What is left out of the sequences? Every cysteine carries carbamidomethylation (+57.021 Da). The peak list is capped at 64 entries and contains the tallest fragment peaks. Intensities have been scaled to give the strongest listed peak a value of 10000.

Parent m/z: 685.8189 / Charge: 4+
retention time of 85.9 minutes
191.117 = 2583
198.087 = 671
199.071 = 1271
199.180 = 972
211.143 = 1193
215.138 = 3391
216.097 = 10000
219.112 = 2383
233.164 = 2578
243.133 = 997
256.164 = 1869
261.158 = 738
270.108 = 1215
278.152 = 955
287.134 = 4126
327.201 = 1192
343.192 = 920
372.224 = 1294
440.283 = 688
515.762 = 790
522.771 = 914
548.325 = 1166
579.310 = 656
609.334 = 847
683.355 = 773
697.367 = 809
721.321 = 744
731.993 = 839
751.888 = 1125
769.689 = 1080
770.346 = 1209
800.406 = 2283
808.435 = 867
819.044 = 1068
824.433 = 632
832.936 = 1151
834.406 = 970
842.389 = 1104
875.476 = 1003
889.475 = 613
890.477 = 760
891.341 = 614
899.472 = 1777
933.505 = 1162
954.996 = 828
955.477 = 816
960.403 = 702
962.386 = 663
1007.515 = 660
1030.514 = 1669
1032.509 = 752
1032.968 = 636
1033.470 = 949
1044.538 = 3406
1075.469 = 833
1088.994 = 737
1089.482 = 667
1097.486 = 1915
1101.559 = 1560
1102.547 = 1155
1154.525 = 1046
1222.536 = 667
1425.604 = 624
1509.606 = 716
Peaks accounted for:
- 548.325: y4
- 343.192: y5^2
- 800.406: y6
- 899.472: y7
- 1030.514: y8
- 515.762: y8^2
- 1101.559: y9
- 1032.968: y17^2
- 1097.486: y18^2
- 731.993: y18^3
- 769.689: y19^3
- 842.389: y21^3
- 216.097: b2
- 287.134: b3
- 198.087: b2-18
- 199.071: b2-17
- 270.108: b3-17
- 1033.470: y17^2+i
Peptide: SQAFIEMETREDAMAMVDHCLKK
Match confidence: 0.99
Modified residues: only the fixed ones; Bonds covered: 11 of 22; Protein: Matrin-3 (MATR3, P43243); Position in protein: 533-555; Protein's organism: Homo sapiens; Measured neutral mass: 2739.246 Da

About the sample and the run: The sample under study is from Homo sapiens. Sample conditions: material: cultured cells; fraction: HILIC fraction 10. The proteins were cleaved with trypsin. Precursors were fragmented using HCD.